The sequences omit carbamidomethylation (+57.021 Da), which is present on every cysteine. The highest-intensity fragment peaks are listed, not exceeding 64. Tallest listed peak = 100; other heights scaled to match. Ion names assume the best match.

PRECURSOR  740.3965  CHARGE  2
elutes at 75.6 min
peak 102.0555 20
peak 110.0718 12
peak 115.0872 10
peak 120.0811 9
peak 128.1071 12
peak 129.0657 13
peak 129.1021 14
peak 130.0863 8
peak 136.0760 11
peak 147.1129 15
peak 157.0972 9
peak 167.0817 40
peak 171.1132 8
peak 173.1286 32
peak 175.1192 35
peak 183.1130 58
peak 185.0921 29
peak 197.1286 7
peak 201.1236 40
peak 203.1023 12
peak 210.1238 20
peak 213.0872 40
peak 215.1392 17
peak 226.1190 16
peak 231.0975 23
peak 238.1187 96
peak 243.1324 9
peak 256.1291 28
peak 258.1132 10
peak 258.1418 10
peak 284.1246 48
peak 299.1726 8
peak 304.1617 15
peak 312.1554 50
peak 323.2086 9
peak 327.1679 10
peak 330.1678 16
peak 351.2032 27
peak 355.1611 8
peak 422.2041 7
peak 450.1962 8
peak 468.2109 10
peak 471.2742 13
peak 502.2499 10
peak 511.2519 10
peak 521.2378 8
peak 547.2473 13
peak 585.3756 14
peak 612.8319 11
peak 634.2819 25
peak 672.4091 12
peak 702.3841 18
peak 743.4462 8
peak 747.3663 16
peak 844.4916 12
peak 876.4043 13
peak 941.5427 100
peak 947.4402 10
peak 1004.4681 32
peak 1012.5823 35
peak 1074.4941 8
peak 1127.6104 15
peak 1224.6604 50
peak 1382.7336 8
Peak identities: y1 = 175.1192, y5 = 585.3756, y6 = 672.4091, y7 = 743.4462, y8 = 844.4916, y9 = 941.5427, y9++ = 471.2742, y10 = 1012.5823, y11 = 1127.6104, y12 = 1224.6604, y12++ = 612.8319, y14 = 1382.7336, b2 = 185.0921, b3 = 256.1291, b5 = 468.2109, b2-H2O = 167.0817, b3-H2O = 238.1187, b5-H2O = 450.1962, b6-H2O = 521.2378, a2 = 157.0972, int. VT-CO = 173.1286, int. VT-H2O = 183.1130, int. VT = 201.1236, int. PD = 213.0872, int. APD = 284.1246, int. APDA = 355.1611
Putative IDs:
  PSAPDAPTASPIVTR	near certain
Mods: none; Formula: C64H106N18O22; Monoisotopic mass: 1478.7729 Da; Mass error: +3.7 ppm; Cleavages seen: 11 of 14; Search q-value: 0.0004; From protein: SGTA homodimerisation domain-containing protein (sgt-1, Q21746); Species: Caenorhabditis elegans; Measured neutral mass: 1478.778 Da; Residues whose order the peaks leave open: P11-T14

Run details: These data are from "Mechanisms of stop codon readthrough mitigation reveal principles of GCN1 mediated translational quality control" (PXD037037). Species in the dataset: Caenorhabditis elegans and Homo sapiens. Protease: trypsin. Acquisition details: instrument Q Exactive HF, fragmentation HCD.